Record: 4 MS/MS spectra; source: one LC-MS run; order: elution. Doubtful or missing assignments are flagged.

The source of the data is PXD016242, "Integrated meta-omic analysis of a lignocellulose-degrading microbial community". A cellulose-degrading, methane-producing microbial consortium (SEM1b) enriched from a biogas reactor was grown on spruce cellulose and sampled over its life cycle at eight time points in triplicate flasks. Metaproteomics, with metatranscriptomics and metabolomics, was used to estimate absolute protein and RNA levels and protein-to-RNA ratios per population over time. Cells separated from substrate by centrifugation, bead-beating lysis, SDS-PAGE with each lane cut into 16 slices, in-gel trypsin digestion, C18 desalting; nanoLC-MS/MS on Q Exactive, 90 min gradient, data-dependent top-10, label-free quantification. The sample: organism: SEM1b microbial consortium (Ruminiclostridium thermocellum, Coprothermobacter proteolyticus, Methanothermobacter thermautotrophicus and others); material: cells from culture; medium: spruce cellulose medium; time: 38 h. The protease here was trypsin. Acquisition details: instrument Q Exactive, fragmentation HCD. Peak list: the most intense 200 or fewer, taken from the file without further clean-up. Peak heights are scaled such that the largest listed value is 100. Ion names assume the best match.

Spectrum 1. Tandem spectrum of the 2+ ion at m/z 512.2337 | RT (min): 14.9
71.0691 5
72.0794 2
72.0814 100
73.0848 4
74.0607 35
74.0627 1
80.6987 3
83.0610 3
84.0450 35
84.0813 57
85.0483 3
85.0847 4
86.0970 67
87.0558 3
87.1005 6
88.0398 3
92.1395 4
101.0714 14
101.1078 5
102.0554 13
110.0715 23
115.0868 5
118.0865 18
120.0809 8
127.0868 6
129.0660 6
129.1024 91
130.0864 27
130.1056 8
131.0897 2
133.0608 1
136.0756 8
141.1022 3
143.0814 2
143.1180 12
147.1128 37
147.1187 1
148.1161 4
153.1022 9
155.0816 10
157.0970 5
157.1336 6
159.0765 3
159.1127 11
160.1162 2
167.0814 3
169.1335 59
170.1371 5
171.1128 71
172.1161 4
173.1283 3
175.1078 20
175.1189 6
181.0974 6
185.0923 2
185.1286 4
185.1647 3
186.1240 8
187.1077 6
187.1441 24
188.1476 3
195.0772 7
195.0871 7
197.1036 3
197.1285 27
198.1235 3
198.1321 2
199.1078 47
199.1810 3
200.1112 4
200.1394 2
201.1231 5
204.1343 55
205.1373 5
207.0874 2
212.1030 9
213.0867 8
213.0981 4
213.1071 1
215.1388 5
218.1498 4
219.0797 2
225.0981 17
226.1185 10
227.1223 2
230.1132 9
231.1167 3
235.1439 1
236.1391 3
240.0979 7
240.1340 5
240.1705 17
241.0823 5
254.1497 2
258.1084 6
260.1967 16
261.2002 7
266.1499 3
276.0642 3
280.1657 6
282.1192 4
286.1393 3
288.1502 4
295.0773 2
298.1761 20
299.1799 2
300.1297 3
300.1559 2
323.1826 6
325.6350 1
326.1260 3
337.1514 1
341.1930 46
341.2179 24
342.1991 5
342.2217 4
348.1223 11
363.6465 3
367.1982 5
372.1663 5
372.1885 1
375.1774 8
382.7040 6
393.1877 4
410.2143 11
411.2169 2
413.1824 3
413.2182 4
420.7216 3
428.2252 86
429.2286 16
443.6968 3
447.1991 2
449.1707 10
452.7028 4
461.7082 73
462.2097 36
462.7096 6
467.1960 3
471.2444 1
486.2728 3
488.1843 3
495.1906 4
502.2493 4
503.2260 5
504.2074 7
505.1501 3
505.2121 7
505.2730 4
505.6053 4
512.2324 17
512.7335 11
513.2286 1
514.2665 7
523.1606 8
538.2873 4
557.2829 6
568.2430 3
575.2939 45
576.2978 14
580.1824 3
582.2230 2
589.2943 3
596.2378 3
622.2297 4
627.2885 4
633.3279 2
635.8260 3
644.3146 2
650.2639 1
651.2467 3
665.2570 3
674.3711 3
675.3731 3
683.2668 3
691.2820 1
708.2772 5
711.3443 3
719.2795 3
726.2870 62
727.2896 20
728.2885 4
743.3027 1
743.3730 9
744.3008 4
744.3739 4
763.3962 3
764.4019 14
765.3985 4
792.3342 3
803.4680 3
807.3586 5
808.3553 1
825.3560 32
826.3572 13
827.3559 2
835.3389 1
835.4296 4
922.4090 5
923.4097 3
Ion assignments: 72.0814 is imm. V; 73.0848 is imm. V isotope; 74.0607 is a1+; 84.0813 is imm. K-NH3; 85.0847 is imm. K-NH3 isotope; 101.1078 is imm. K; 110.0715 is imm. H; 120.0809 is imm. F; 129.1024 is y1-H2O+; 130.0864 is y1-NH3+; 130.1056 is y1-H2O+ isotope; 131.0897 is y1-NH3+ isotope; 147.1128 is y1+; 148.1161 is y1+ isotope; 169.1335 is internal PV-CO; 170.1371 is internal PV-CO isotope; 171.1128 is a2+; 172.1161 is a2+ isotope; 181.0974 is b2-H2O+; 186.1240 is y2-H2O+; 187.1077 is y2-NH3+; 195.0871 is internal HG; 197.1036 is internal SH-CO; 197.1285 is internal PV; 198.1321 is internal PV isotope; 199.1078 is b2+; 200.1112 is b2+ isotope; 204.1343 is y2+; 205.1373 is y2+ isotope; 207.0874 is internal SH-H2O; 225.0981 is internal SH; 280.1657 is b3-H2O+; 282.1192 is internal SHG; 288.1502 is y5++; 298.1761 is b3+; 299.1799 is b3+ isotope; 323.1826 is y3-H2O+; 341.1930 is y3+; 342.1991 is y3+ isotope; 348.1223 is internal PVC[+47.9847]; 363.6465 is y6++; 372.1663 is internal FSH; 410.2143 is y4-H2O+; 411.2169 is y4-H2O+ isotope; 413.1824 is y7++; 428.2252 is y4+; 429.2286 is y4+ isotope; 449.1707 is b4+; 452.7028 is y8-H2O++; 461.7082 is y8++; 462.2097 is y8++ isotope; 462.7096 is y8++ 2nd isotope; 495.1906 is internal PVC[+47.9847]F; 503.2260 is precursor-H2O++; 512.2324 is precursor++; 512.7335 is precursor++ isotope; 523.1606 is internal C[+47.9847]FSH; 557.2829 is y5-H2O+; 568.2430 is a5+; 575.2939 is y5+; 576.2978 is y5+ isotope; 582.2230 is internal PVC[+47.9847]FS; 596.2378 is b5+; 665.2570 is b6-H2O+; 683.2668 is b6+; 708.2772 is y6-H2O+; 719.2795 is internal PVC[+47.9847]FSH; 726.2870 is y6+; 727.2896 is y6+ isotope; 728.2885 is y6+ 2nd isotope; 825.3560 is y7+; 826.3572 is y7+ isotope; 827.3559 is y7+ 2nd isotope; 922.4090 is y8+; 923.4097 is y8+ isotope
Best candidate: TPVC[+47.9847]FSHGK - fairly confident

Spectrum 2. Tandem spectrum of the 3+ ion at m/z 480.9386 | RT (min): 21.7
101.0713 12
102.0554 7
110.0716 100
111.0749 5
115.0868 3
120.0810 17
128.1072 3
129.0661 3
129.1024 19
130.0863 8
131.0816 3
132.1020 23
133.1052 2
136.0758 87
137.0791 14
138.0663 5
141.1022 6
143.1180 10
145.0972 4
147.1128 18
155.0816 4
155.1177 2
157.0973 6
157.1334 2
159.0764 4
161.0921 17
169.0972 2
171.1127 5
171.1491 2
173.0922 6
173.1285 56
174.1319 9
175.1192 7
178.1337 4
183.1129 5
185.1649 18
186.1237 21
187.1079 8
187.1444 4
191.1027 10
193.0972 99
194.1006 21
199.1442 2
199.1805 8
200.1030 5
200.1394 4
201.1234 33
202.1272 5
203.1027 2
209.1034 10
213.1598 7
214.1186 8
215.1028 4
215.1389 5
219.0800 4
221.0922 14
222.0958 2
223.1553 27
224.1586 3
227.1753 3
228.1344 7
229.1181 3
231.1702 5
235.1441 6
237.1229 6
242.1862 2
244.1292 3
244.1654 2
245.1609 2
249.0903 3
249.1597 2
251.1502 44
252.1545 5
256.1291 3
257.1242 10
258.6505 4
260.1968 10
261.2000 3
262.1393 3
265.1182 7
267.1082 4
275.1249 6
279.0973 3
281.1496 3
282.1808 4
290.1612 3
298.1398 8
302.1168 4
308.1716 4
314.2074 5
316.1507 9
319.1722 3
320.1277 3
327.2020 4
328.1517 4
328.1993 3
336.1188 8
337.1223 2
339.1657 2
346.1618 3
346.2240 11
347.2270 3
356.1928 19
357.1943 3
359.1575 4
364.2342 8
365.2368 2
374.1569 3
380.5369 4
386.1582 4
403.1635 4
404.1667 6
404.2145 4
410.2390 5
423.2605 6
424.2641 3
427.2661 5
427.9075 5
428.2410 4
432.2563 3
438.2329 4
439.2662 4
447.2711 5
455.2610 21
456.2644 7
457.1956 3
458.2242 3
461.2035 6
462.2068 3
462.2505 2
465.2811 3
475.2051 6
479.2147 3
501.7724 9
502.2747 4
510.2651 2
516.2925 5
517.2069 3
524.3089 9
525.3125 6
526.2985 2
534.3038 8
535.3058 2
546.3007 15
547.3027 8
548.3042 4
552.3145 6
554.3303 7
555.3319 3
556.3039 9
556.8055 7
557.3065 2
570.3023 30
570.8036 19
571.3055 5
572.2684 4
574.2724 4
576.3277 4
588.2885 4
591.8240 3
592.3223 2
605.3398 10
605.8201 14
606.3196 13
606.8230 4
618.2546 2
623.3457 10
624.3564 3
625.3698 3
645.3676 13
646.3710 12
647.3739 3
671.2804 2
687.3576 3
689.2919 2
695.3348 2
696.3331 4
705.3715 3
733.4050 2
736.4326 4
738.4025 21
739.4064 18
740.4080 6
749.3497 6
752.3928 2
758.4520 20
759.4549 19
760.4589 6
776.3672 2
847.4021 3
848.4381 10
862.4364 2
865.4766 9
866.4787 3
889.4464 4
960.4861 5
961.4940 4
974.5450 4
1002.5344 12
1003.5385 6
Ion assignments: 102.0554 is imm. E; 110.0716 is imm. H; 111.0749 is imm. H isotope; 132.1020 is y1+; 133.1052 is y1+ isotope; 213.1598 is y2-H2O+; 223.1553 is a2+; 224.1586 is a2+ isotope; 231.1702 is y2+; 251.1502 is b2+; 252.1545 is b2+ isotope; 308.1716 is internal HAV; 346.1618 is internal HHA; 346.2240 is b3-H2O+; 347.2270 is b3-H2O+ isotope; 364.2342 is b3+; 365.2368 is b3+ isotope; 386.1582 is internal EHH-H2O; 404.1667 is internal EHH; 439.2662 is y4+; 447.2711 is b4-H2O+; 465.2811 is b4+; 475.2051 is internal EHHA; 501.7724 is b9++; 502.2747 is b9++ isotope; 534.3038 is b5-H2O+; 535.3058 is b5-H2O+ isotope; 552.3145 is b5+; 570.3023 is b10++; 570.8036 is b10++ isotope; 571.3055 is b10++ 2nd isotope; 576.3277 is y5+; 605.3398 is b6-H2O+; 605.8201 is b11++; 606.3196 is b11++ isotope; 606.8230 is b11++ 2nd isotope; 623.3457 is b6+; 687.3576 is y6-H2O+; 705.3715 is y6+; 736.4326 is b7+; 865.4766 is b8+; 866.4787 is b8+ isotope; 974.5450 is a9+; 1002.5344 is b9+; 1003.5385 is b9+ isotope
Best candidate: HLITSAIEHHAVL - confident
Specificity: one end was not made by the enzyme

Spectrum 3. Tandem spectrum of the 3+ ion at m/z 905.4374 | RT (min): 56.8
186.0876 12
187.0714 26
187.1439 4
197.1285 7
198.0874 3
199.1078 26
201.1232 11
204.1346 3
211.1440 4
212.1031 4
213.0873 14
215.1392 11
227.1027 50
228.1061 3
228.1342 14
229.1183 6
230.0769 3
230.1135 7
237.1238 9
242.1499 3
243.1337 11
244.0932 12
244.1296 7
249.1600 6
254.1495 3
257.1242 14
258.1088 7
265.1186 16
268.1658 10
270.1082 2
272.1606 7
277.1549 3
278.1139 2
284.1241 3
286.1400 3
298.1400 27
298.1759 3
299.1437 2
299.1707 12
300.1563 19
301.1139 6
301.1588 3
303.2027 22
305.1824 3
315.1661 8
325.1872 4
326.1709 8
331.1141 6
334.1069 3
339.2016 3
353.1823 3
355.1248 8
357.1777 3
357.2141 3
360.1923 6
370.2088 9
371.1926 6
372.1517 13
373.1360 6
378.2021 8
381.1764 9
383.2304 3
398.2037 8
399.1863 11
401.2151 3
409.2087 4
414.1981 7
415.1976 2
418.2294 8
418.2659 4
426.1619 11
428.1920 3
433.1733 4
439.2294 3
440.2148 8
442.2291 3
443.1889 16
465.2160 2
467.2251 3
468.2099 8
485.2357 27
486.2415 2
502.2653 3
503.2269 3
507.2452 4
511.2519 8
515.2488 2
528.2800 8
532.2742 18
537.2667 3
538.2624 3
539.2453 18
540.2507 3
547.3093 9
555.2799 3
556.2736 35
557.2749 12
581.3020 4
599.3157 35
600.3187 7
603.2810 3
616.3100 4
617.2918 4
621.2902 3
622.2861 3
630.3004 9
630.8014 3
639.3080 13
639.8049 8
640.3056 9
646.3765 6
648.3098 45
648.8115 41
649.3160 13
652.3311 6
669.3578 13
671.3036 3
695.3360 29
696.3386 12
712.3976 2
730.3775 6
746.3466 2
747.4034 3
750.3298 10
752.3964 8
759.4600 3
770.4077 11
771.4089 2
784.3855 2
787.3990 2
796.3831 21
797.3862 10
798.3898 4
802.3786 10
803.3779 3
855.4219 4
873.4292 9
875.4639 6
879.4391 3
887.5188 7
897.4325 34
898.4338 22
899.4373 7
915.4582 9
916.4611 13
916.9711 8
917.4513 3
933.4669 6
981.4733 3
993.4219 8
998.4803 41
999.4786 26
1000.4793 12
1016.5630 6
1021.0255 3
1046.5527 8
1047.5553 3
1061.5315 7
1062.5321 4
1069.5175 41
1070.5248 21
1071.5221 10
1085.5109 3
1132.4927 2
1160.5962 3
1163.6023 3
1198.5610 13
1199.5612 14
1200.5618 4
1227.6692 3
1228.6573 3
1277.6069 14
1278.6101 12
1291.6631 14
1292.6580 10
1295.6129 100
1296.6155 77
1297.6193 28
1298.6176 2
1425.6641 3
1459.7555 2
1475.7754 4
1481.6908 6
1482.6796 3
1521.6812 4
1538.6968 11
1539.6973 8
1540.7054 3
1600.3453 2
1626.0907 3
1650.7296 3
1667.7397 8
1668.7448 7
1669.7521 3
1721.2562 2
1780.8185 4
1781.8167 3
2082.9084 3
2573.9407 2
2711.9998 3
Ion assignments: 186.0876 is internal NA; 187.0714 is b2+; 187.1439 is internal IT-CO; 197.1285 is internal IT-H2O; 199.1078 is internal EP-CO; 215.1392 is internal IT; 227.1027 is internal EP; 228.1061 is internal EP isotope; 228.1342 is internal IN; 230.0769 is internal NN[+0.9840]; 237.1238 is internal TY-CO; 243.1337 is internal LE; 244.0932 is internal EGG; 249.1600 is internal YL-CO; 257.1242 is internal NAA; 265.1186 is internal TY; 272.1606 is a3+; 277.1549 is internal YL; 278.1139 is internal YN; 284.1241 is internal GEP; 298.1400 is internal PEA; 299.1437 is internal PEA isotope; 299.1707 is internal AIN; 300.1563 is b3+; 301.1588 is b3+ isotope; 303.2027 is y3+; 357.1777 is internal LEGG; 357.2141 is internal AAIT; 360.1923 is internal ITY-H2O; 370.2088 is internal AINA; 373.1360 is internal EGGE; 378.2021 is internal ITY; 399.1863 is internal PEAT; 414.1981 is b4+; 415.1976 is b4+ isotope; 418.2294 is y4+; 440.2148 is y8-H2O++; 467.2251 is b5-H2O+; 468.2099 is b5-NH3+; 485.2357 is b5+; 486.2415 is b5+ isotope; 507.2452 is internal TYLE; 515.2488 is y5-NH3+; 528.2800 is a6+; 532.2742 is y5+; 538.2624 is b6-H2O+; 539.2453 is b6-NH3+; 540.2507 is b6-NH3+ isotope; 556.2736 is b6+; 557.2749 is b6+ isotope; 639.3080 is y12-H2O++; 639.8049 is y12-H2O++ isotope; 640.3056 is y12-H2O++ 2nd isotope; 648.3098 is y12++; 648.8115 is y12++ isotope; 649.3160 is y12++ 2nd isotope; 652.3311 is b7-NH3+; 669.3578 is b7+; 695.3360 is y6+; 696.3386 is y6+ isotope; 752.3964 is b8-H2O+; 770.4077 is b8+; 771.4089 is b8+ isotope; 796.3831 is y7+; 797.3862 is y7+ isotope; 798.3898 is y7+ 2nd isotope; 897.4325 is y8+; 898.4338 is y8+ isotope; 899.4373 is y8+ 2nd isotope; 915.4582 is b9-H2O+; 916.4611 is b9-H2O+ isotope; 933.4669 is b9+; 998.4803 is y9+; 999.4786 is y9+ isotope; 1000.4793 is y9+ 2nd isotope; 1046.5527 is b10+; 1047.5553 is b10+ isotope; 1069.5175 is y10+; 1070.5248 is y10+ isotope; 1071.5221 is y10+ 2nd isotope; 1198.5610 is y11+; 1199.5612 is y11+ isotope; 1200.5618 is y11+ 2nd isotope; 1277.6069 is y12-H2O+; 1278.6101 is y12-H2O+ isotope; 1295.6129 is y12+; 1296.6155 is y12+ isotope; 1297.6193 is y12+ 2nd isotope; 1298.6176 is y12+ 3rd isotope; 1521.6812 is y15-NH3+; 1538.6968 is y15+; 1539.6973 is y15+ isotope; 1540.7054 is y15+ 2nd isotope; 1667.7397 is y16+; 1668.7448 is y16+ isotope; 1669.7521 is y16+ 2nd isotope; 1780.8185 is y17+; 1781.8167 is y17+ isotope
Best candidate: DAINAAITYLEGGEPEATTTYNN[+0.9840]GVK via the M+1 peak - fairly confident

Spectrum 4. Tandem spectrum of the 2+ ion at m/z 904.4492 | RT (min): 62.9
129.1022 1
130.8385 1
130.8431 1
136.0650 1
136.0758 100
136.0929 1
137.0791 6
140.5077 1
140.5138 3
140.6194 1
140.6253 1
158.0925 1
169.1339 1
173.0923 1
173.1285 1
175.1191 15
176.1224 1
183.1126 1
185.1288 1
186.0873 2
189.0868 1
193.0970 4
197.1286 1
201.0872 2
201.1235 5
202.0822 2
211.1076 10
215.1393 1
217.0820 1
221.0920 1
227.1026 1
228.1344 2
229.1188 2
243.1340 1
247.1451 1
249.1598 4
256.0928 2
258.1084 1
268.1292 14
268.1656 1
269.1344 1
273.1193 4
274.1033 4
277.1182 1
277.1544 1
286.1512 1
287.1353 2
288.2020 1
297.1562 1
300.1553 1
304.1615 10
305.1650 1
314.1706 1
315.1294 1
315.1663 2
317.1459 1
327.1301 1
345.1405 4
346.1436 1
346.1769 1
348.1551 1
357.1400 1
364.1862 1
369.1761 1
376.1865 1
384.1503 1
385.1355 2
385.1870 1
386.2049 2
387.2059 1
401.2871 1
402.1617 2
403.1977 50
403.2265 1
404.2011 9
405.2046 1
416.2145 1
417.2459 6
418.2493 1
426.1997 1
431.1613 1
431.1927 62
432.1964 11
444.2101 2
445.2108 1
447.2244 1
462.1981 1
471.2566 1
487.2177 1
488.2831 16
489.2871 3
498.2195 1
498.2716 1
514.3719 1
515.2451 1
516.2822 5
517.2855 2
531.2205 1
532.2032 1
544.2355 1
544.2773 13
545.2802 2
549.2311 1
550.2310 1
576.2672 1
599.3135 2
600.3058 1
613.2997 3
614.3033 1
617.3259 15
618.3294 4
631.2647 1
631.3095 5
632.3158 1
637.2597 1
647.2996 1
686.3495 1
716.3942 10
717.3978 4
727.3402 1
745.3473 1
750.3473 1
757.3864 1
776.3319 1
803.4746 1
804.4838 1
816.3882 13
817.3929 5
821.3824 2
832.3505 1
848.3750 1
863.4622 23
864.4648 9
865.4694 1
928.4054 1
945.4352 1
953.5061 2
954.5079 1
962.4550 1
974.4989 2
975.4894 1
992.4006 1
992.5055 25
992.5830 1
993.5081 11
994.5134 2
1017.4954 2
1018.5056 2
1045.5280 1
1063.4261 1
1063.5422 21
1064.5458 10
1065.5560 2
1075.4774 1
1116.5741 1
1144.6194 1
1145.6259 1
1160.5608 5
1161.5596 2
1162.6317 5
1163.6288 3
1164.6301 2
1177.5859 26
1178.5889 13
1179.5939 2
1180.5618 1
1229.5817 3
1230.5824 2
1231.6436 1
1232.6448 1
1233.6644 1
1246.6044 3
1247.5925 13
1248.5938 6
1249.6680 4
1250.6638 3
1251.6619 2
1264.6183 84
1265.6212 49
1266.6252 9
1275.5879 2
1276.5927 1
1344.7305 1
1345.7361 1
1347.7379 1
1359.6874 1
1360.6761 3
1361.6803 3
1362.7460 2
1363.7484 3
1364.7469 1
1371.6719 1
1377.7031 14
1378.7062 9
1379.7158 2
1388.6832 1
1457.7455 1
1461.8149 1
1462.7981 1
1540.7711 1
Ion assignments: 136.0758 is imm. Y; 137.0791 is imm. Y isotope; 158.0925 is y1-NH3+; 173.0923 is internal AE-CO; 173.1285 is internal IS-CO; 175.1191 is y1+; 176.1224 is y1+ isotope; 183.1126 is a2+; 185.1288 is internal AI; 186.0873 is internal NA; 193.0970 is b2-H2O+; 201.0872 is internal AE; 201.1235 is internal IS; 202.0822 is internal SN; 211.1076 is b2+; 215.1393 is internal IE-CO; 221.0920 is internal GY; 229.1188 is internal VE; 243.1340 is internal IE; 247.1451 is internal FV; 249.1598 is internal YI-CO; 268.1292 is b3+; 269.1344 is b3+ isotope; 273.1193 is internal SNA; 277.1182 is internal EF; 277.1544 is internal YI; 286.1512 is y2-H2O+; 287.1353 is y2-NH3+; 297.1562 is internal ISN-H2O; 300.1553 is internal VEA; 304.1615 is y2+; 305.1650 is y2+ isotope; 314.1706 is internal EAI; 315.1294 is internal NAE; 315.1663 is internal ISN; 346.1769 is internal YIS-H2O; 348.1551 is internal AEF; 364.1862 is internal YIS; 376.1865 is internal EFV; 386.2049 is internal ISNA; 387.2059 is internal ISNA isotope; 402.1617 is internal SNAE; 403.1977 is a4+; 404.2011 is a4+ isotope; 405.2046 is a4+ 2nd isotope; 417.2459 is y3+; 418.2493 is y3+ isotope; 431.1927 is b4+; 432.1964 is b4+ isotope; 447.2244 is internal AEFV; 462.1981 is internal NAEF; 471.2566 is y4-NH3+; 488.2831 is y4+; 489.2871 is y4+ isotope; 516.2822 is a5+; 517.2855 is a5+ isotope; 544.2773 is b5+; 545.2802 is b5+ isotope; 599.3135 is y5-H2O+; 613.2997 is b6-H2O+; 614.3033 is b6-H2O+ isotope; 617.3259 is y5+; 618.3294 is y5+ isotope; 631.3095 is b6+; 632.3158 is b6+ isotope; 716.3942 is y6+; 717.3978 is y6+ isotope; 727.3402 is b7-H2O+; 745.3473 is b7+; 816.3882 is b8+; 817.3929 is b8+ isotope; 863.4622 is y7+; 864.4648 is y7+ isotope; 865.4694 is y7+ 2nd isotope; 928.4054 is b9-NH3+; 945.4352 is b9+; 974.4989 is y8-H2O+; 992.5055 is y8+; 993.5081 is y8+ isotope; 994.5134 is y8+ 2nd isotope; 1045.5280 is y9-H2O+; 1063.5422 is y9+; 1064.5458 is y9+ isotope; 1065.5560 is y9+ 2nd isotope; 1075.4774 is b10-NH3+; 1160.5608 is y10-NH3+; 1161.5596 is y10-NH3+ isotope; 1177.5859 is y10+; 1178.5889 is y10+ isotope; 1179.5939 is y10+ 2nd isotope; 1246.6044 is y11-H2O+; 1247.5925 is y11-NH3+; 1248.5938 is y11-NH3+ isotope; 1264.6183 is y11+; 1265.6212 is y11+ isotope; 1266.6252 is y11+ 2nd isotope; 1359.6874 is y12-H2O+; 1360.6761 is y12-NH3+; 1361.6803 is y12-NH3+ isotope; 1377.7031 is y12+; 1378.7062 is y12+ isotope; 1379.7158 is y12+ 2nd isotope; 1540.7711 is y13+
Best candidate: LN[-17.0265]GYISNAEFVEAIER - leaning